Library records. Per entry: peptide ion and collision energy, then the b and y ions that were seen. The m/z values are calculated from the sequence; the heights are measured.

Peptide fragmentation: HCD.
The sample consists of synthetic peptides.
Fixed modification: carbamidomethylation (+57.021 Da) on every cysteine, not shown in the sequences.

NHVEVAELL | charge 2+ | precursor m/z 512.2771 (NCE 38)
peak 132.102 44 (y(1))
peak 245.186 24 (y(2))
peak 252.109 100 (b(2))
peak 351.178 72 (b(3))
peak 480.220 76 (b(4))
peak 579.289 61 (b(5))
peak 650.326 53 (b(6))
peak 779.368 33 (b(7))
peak 892.452 2 (b(8))

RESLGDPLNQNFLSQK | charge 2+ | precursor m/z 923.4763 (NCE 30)
peak 147.113 9 (y(1))
peak 275.171 4 (y(2))
peak 362.203 22 (y(3))
peak 475.287 9 (y(4))
peak 612.802 4 (b(11)^2)
peak 622.356 4 (y(5))
peak 658.315 100 (b(6))
peak 686.336 13 (b(12)^2)
peak 736.399 4 (y(6))
peak 868.452 13 (b(8))
peak 978.500 4 (y(8))
peak 982.495 9 (b(9))
peak 1110.554 4 (b(10))
peak 1188.637 48 (y(10))
peak 1224.597 9 (b(11))
peak 1371.665 4 (b(12))
peak 1484.749 9 (b(13))
peak 1571.781 4 (b(14))

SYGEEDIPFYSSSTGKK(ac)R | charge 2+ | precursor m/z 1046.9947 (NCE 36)
peak 175.119 10 (y(1))
peak 251.103 10 (b(2))
peak 308.124 7 (b(3))
peak 437.167 2 (b(4))
peak 530.341 2 (y(4))
peak 631.389 2 (y(5))
peak 650.338 2 (y(11)^2)
peak 681.236 7 (b(6))
peak 718.421 5 (y(6))
peak 805.453 8 (y(7))
peak 892.485 17 (y(8))
peak 1055.548 14 (y(9))
peak 1202.616 7 (y(10))
peak 1299.669 100 (y(11))
peak 1412.753 6 (y(12))